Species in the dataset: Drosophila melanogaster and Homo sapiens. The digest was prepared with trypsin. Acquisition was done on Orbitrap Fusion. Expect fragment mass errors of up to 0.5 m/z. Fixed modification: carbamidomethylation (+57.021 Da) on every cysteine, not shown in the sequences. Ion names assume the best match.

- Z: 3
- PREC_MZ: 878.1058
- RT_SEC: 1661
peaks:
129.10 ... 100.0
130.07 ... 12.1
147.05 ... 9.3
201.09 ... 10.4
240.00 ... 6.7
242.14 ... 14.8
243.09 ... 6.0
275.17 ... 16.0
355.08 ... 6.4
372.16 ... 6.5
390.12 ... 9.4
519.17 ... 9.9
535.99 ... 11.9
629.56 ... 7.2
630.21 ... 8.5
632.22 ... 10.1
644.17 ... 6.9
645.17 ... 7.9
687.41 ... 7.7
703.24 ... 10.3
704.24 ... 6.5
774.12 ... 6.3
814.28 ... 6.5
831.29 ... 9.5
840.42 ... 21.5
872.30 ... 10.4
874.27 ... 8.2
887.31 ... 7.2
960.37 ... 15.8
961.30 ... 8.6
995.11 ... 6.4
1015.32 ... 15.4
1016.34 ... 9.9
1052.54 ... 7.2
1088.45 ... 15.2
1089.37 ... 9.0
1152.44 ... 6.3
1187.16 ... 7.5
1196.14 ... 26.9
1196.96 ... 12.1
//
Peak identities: 147.05 y1, 275.17 y2, 390.12 y3, 519.17 y4, 632.22 y5, 703.24 y6, 831.29 y7, 960.37 y8, 1088.45 y9, 687.41 y12++, 874.27 y15++, 995.11 y17++, 1052.54 y18++, 1152.44 y20++, 1196.14 y21++, 840.42 y22+++, 242.14 b2, 644.17 b6, 1015.32 b9, 129.10 y1-H2O, 372.16 y3-H2O, 814.28 y7-NH3, 1187.16 y21-H2O++, 630.21 b11++ or y11++, 872.30 parent-H2O+++, 961.30 y8 13C, 1016.34 b9 13C, 1089.37 y9 13C
Best hit: IKSEADLEEIMDGLQEQALEDKK (confidence 99%)
PTMs: none; Molecular formula: C111H186N28O43S; Precursor error: +0.2 ppm; Backbone bonds with an ion: 17 of 22; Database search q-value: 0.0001; From protein: Smrter, isoform G (Smr, M9PGZ8); Residues: 943-965; Taxon: Drosophila melanogaster; Residues the ladder does not order: E4-A5, L7-E8, I10-M11, D12-L14